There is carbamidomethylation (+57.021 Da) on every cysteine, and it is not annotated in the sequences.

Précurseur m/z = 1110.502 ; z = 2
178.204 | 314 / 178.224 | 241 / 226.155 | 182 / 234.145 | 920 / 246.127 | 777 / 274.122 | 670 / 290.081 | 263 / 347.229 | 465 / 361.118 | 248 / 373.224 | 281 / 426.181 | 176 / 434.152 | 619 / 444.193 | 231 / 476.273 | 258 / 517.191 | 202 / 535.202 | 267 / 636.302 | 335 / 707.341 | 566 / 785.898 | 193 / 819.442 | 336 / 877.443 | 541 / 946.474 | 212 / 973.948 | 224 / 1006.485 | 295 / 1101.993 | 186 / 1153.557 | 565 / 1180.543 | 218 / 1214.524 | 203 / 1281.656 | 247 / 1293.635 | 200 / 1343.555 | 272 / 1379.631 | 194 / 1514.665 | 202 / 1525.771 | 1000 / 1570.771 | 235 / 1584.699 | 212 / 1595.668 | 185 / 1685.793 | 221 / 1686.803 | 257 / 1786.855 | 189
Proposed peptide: CLCTCPFKFEGIACEISK
Conf.: 0.99
PTMs: only the fixed ones
Formula: C95H150N24O29S4
Calculated mass: 2218.9883 Da
Matched intensity: 77%
Backbone bonds with an ion: 13 of 17
Source protein: Complement component C9 (C9, F7GRY2)
Identified fragments: 234.145 (y2), 246.127 (a2), 274.122 (b2), 290.081 (internal CE), 347.229 (y3), 361.118 (internal ACE), 373.224 (internal PFK), 434.152 (b3), 476.273 (y4), 517.191 (b4-H2O), 535.202 (b4), 636.302 (y5), 707.341 (y6), 877.443 (y8), 973.948 (y16²⁺), 1006.485 (y9), 1101.993 (prec-NH3²⁺), 1153.557 (y10), 1214.524 (b9), 1281.656 (y11), 1343.555 (b10), 1525.771 (y13), 1584.699 (b13), 1685.793 (y14), 1686.803 (y14+i), 1786.855 (y15)

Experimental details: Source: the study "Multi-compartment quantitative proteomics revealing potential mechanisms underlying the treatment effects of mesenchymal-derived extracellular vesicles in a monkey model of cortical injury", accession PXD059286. The analysed material came from Macaca mulatta. Sample details: material: depleted plasma; health: cortical injury of primary motor cortex; time: 14 days after injury (before second infusion). The enzyme used for digestion was trypsin. Fragmentation was carried out by HCD, with Orbitrap Fusion Lumos as the instrument.